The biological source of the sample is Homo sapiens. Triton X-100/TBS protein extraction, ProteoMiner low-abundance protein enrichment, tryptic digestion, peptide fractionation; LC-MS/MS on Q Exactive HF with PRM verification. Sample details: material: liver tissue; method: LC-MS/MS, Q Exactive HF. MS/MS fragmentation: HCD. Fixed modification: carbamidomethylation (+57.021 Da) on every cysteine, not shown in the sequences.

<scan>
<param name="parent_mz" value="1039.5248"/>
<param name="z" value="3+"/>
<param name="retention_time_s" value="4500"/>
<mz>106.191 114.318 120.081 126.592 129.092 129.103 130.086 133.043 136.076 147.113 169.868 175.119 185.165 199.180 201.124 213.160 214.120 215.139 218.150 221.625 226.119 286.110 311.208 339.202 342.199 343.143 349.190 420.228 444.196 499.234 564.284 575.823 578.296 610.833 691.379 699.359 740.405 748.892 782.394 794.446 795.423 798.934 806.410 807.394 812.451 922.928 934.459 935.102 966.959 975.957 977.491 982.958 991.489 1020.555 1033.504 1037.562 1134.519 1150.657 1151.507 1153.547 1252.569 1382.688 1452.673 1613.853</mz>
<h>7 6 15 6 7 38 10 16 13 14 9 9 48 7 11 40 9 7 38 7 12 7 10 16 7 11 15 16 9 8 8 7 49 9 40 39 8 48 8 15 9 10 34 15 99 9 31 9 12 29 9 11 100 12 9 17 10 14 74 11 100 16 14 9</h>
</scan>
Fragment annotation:
| m/z | ion |
|---|---|
| 129.10 | y_1-H2O |
| 130.09 | y_1-NH3 |
| 133.04 | immonium C(cam) |
| 147.11 | y_1 |
| 185.17 | internal VL-CO |
| 201.12 | y_2-NH3 |
| 213.16 | internal VL |
| 215.14 | internal LT |
| 218.15 | y_2 |
| 226.12 | internal PGA |
| 339.20 | internal LPGA |
| 342.20 | internal VLE |
| 349.19 | y_3 |
| 420.23 | y_4 |
| 499.23 | internal PGAIC |
| 578.30 | y_6 |
| 691.38 | y_7 |
| 806.41 | y_8 |
| 934.46 | y_10 |
| 966.96 | y_20-H2O^2 |
| 975.96 | y_20^2 |
| 991.49 | y_11 |
| 1151.51 | y_12 |
| 1252.57 | y_13 |
| 1452.67 | y_15 |
Sequence: [+42.0106]-IAKVLEDNKLPGAICSLTCGGADIGTAMAK
Certainty: likely, 70%
Runners-up: IAK[+42.0106]VLEDNKLPGAICSLTCGGADIGTAMAK - long shot, 10%; IAKVLEDNK[+42.0106]LPGAICSLTCGGADIGTAMAK - long shot, 5%
The doubt is over which residue is modified.
From protein: Alpha-aminoadipic semialdehyde dehydrogenase (ALDH7A1, P49419) | Residues: 234-263 | Neutral mass: 3115.553 Da